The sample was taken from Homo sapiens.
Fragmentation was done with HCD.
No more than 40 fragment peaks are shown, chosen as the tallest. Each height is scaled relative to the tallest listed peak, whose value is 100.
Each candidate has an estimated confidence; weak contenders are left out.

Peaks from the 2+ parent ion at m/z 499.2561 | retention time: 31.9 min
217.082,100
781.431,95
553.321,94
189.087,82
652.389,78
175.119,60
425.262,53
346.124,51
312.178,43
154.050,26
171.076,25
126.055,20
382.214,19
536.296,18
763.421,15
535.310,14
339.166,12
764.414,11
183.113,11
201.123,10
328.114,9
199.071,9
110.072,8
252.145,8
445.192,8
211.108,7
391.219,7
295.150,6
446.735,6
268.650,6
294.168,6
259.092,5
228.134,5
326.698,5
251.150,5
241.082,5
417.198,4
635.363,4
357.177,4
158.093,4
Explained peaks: [(175.12, "y1 +R"), (312.18, "y2 +H"), (425.26, "y3 +L"), (553.32, "y4 +Q"), (652.39, "y5 +V"), (326.70, "y5++"), (781.43, "y6 +E"), (391.22, "y6++"), (217.08, "b2 +SE"), (346.12, "b3 +E"), (445.19, "b4 +V"), (158.09, "y1-NH3"), (294.17, "y2-H2O"), (295.15, "y2-NH3"), (535.31, "y4-H2O"), (536.30, "y4-NH3"), (268.65, "y4-NH3++"), (635.36, "y5-NH3"), (763.42, "y6-H2O"), (382.21, "y6-H2O++"), (446.74, "y7-H2O++"), (199.07, "b2-H2O"), (328.11, "b3-H2O"), (189.09, "a2"), (417.20, "a4"), (228.13, "internal VQ"), (241.08, "internal EE-H2O"), (251.15, "internal LH"), (259.09, "internal EE"), (339.17, "internal EVQ-H2O"), (357.18, "internal EVQ"), (110.07, "immonium H")]
Proposed peptide: SEEVQLHR
Conf.: very high
Mods: none; Formula: C41H68N14O15; Precursor error: -1.2 ppm; Matched intensity: 88%; Protein match: Zinc finger and SCAN domain-containing protein 29 (ZSCAN29, Q8IWY8); Location: 580-587; Species: Homo sapiens; Precursor neutral mass: 996.498 Da